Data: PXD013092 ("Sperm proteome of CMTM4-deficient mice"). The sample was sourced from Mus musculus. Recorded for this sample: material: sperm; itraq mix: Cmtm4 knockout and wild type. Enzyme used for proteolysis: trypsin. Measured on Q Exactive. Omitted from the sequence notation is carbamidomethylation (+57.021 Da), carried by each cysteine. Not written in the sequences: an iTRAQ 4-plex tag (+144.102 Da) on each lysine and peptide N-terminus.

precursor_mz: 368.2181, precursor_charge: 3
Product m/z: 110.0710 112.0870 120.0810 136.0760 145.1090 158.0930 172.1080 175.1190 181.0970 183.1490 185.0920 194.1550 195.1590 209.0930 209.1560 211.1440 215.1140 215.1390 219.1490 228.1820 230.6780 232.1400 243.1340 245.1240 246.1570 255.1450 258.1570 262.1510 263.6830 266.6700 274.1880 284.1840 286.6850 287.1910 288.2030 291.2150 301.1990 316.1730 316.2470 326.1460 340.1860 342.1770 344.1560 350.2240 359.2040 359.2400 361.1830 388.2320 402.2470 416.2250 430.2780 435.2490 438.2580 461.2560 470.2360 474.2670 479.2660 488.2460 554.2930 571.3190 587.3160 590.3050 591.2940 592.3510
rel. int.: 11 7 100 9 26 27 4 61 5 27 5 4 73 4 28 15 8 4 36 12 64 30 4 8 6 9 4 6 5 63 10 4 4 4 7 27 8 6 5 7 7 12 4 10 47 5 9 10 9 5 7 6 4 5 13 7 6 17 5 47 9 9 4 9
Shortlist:
1) KDPLEGR - confident
Elemental formula: C42[13C]6H83N13[15N]2O14 | Calculated mass: 1101.6386 Da | Error: -5.5 ppm | Explained intensity: 33% | Backbone bonds with an ion: 6 of 6 | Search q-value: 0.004 | Protein match: Malectin (Mlec, Q6ZQI3) | Position in protein: 68-74 | Taxon: Mus musculus | Measured neutral mass: 1101.632 Da
Fragment ions:
ion	m/z
b2++	266.6700
y1	175.1190
y5	571.3190
y2	232.1400
b1++	209.1560
y1-NH3	158.0930
cleaved tag	145.1090
y3	361.1830
y2-NH3	215.1140
y4	474.2670
PLE internal	340.1860
imm(R-NH3)	112.0870
y3++	181.0970
y5-NH3	554.2930
b2-NH3++	258.1570
y3-NH3	344.1560